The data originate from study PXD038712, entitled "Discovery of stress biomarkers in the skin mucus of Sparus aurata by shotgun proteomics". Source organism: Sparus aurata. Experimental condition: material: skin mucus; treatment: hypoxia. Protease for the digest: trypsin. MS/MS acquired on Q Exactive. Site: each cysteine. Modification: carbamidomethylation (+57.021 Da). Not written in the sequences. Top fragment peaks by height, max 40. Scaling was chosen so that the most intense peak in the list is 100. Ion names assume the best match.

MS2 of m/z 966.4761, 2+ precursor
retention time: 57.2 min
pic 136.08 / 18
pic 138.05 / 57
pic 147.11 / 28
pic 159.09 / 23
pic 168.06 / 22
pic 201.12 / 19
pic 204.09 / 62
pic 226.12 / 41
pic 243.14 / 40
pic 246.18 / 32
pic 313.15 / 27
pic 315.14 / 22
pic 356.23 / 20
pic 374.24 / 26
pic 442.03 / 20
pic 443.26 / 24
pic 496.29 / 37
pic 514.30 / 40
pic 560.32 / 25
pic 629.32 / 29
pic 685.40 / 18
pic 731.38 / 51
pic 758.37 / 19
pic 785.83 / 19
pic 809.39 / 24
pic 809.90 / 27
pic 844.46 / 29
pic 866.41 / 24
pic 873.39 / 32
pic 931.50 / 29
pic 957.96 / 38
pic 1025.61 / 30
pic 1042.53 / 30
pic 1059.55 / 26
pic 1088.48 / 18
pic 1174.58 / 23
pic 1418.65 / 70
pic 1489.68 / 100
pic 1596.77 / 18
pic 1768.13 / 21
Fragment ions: y1 at 147.11 | imm. W at 159.09 | b2 at 201.12 | int(NK) at 243.14 | y2 at 246.18 | int(WQ) at 315.14 | y3-H2O at 356.23 | y3 at 374.24 | b4 at 443.26 | b5-H2O at 496.29 | b5 at 514.30 | y4 at 560.32 | b6 at 629.32 | y6 at 731.38 | b7 at 758.37 | y14(2+) at 809.39 | y14(2+) isotope at 809.90 | y7 at 844.46 | y15(2+) at 866.41 | b8 at 873.39 | y8 at 931.50 | precursor-NH3(2+) at 957.96 | y9-NH3 at 1042.53 | y9 at 1059.55 | b10 at 1088.48 | y10 at 1174.58 | y12 at 1418.65 | y13 at 1489.68
First choice: LSNKADEDQSLGNWQVK
ID confidence: near certain
Molecular formula: C82H130N24O30
Theoretical neutral mass: 1930.9385 Da
Error: -0.4 ppm
Share of listed intensity explained: 72%
Cleavages seen: 14 of 16
Protein match: Lamin A (LMNA, A0A671W445)
Measured neutral mass: 1930.938 Da
Order taken from the database: L1-S2, G12-N13